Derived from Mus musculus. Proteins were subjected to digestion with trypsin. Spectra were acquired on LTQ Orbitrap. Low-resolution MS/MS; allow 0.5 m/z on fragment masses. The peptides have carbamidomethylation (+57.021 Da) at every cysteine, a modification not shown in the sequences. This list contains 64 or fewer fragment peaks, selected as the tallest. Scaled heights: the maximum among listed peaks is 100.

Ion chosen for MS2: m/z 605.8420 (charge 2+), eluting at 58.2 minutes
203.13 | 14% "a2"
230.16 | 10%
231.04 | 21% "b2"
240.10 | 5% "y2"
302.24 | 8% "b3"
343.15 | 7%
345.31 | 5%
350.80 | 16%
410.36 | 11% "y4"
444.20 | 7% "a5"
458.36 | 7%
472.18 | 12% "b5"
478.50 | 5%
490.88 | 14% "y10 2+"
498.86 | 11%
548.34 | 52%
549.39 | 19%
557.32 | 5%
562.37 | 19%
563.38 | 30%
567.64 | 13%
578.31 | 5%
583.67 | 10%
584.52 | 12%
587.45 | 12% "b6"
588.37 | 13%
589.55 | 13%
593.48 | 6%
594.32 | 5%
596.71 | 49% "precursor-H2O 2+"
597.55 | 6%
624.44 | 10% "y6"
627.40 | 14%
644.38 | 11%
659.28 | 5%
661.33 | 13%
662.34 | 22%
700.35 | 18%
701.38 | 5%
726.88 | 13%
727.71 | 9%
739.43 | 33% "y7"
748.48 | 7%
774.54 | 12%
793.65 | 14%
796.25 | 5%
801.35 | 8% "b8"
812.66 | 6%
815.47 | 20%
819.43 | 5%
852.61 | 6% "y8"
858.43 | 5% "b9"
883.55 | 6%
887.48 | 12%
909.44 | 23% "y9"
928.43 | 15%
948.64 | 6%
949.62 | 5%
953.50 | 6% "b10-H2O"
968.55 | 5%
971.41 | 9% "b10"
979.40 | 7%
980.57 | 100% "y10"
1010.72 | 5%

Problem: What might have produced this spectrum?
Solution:
  MVAGLDTIGLSK[Label:13C(6)], very high

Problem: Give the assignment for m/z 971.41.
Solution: The peak at m/z 971.41 belongs to b10, i.e. the first 10 residues (MVAGLDTIGL), charge 1+.

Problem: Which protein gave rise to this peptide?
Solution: Leucine-rich PPR motif-containing protein, mitochondrial (Lrpprc, Q6PB66), residues 1163 to 1174.